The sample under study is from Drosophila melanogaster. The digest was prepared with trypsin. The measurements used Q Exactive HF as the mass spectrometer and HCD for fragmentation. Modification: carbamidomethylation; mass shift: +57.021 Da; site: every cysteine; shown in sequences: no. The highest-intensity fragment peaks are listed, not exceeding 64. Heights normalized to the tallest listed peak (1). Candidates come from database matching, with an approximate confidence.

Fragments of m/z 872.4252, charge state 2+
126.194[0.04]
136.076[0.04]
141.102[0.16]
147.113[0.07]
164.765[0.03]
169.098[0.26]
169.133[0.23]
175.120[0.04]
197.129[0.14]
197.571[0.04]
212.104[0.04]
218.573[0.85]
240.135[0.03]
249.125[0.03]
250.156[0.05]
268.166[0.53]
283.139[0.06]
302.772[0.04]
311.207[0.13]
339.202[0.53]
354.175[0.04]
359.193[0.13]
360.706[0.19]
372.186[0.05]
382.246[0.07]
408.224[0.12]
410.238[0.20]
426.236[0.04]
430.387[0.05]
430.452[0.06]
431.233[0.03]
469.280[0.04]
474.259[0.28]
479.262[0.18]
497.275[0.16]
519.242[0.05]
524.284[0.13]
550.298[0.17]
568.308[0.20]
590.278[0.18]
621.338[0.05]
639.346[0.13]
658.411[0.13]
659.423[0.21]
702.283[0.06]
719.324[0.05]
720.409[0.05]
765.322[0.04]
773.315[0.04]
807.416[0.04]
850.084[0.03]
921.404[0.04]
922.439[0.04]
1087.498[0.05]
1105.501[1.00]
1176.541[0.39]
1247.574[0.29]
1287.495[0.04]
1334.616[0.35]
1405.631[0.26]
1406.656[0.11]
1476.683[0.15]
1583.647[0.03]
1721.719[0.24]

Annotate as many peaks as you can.
1105.501 y(10)
268.166 b(3)
339.202 b(4)
1176.541 y(11)
1334.616 y(13)
1247.574 y(12)
1405.631 y(14)
169.098 b(2)
169.133 internal-PV-CO
410.238 b(5)
568.308 b(7)
479.262 b(6)-H2O
590.278 y(5)
550.298 b(7)-H2O
497.275 b(6)
141.102 a(2)
1476.683 y(15)
197.129 internal-PV
311.207 a(4)
639.346 b(8)
147.113 y(1)
382.246 a(5)
1087.498 y(10)-H2O
519.242 y(4)
250.156 b(3)-H2O
719.324 y(6)
621.338 b(8)-H2O
469.280 a(6)
426.236 internal-PVAAS
240.135 internal-AAP

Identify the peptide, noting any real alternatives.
{"APVAASAAPSTTEADQEK": "very high"}

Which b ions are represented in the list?
b2, b3, b4, b5, b6, b7 and b8.

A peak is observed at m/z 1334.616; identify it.
m/z: 1334.616 | Ion: y(13) | Description: the last 13 residues (SAAPSTTEADQEK), charge 1+

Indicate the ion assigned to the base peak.
m/z 1105.501 is identified as y(10), representing the last 10 residues (PSTTEADQEK), charge 1+.